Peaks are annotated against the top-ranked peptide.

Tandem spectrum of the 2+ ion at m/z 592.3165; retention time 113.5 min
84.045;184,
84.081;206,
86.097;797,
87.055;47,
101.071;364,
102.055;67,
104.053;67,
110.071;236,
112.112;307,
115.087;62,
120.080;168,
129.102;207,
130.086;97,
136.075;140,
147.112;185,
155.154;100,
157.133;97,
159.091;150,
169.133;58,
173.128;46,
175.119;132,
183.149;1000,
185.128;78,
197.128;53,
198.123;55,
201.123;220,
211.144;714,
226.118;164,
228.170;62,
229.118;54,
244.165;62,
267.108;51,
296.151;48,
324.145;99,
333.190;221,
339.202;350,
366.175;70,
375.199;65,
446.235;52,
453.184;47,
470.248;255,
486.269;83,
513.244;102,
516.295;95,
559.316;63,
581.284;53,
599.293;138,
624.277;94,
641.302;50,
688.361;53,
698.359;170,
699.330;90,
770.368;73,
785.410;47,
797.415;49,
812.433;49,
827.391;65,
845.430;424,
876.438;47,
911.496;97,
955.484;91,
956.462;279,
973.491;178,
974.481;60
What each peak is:
* 147.112 = y1+
* 333.190 = y2+
* 470.248 = y3+
* 599.293 = y4+
* 698.359 = y5+
* 845.430 = y6+
* 973.491 = y7+
* 211.144 = b2+
* 339.202 = b3+
* 486.269 = b4+
* 129.102 = y1-H2O+
* 130.086 = y1-NH3+
* 581.284 = y4-H2O+
* 955.484 = y7-H2O+
* 956.462 = y7-NH3+
* 112.112 = a1+
* 183.149 = a2+
* 201.123 = VE-CO internal
* 229.118 = VE internal
* 267.108 = EH internal
* 296.151 = HW-CO internal
* 324.145 = HW internal
* 366.175 = VEH internal
* 375.199 = QFV internal
* 453.184 = EHW internal
* 513.244 = FVEH internal
* 84.045 = imm E-H2O
* 84.081 = imm K-NH3
* 86.097 = imm L/I
* 101.071 = imm Q
* 102.055 = imm E
* 110.071 = imm H
* 120.080 = imm F
* 159.091 = imm W
Peptide call: (+26)-LAQFVEHWK
Conf.: probable
PTMs: an acetaldehyde adduct on the N-terminus | Monoisotopic mass: 1182.6186 Da | Precursor mass error: -0.1 ppm | Matched intensity: 78% | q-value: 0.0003 | Protein's organism: Mus musculus | Observed mass: 1182.618 Da | Order not fixed by the main ion series: L1-A2

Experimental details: Organism: Mus musculus. Sample details: material: whole brain lysate immunoprecipitate; treatment: control IgG IP; extract: gel plug in-gel tryptic digest. Protein digestion was performed with trypsin. The instrument in this experiment was Q Exactive Plus.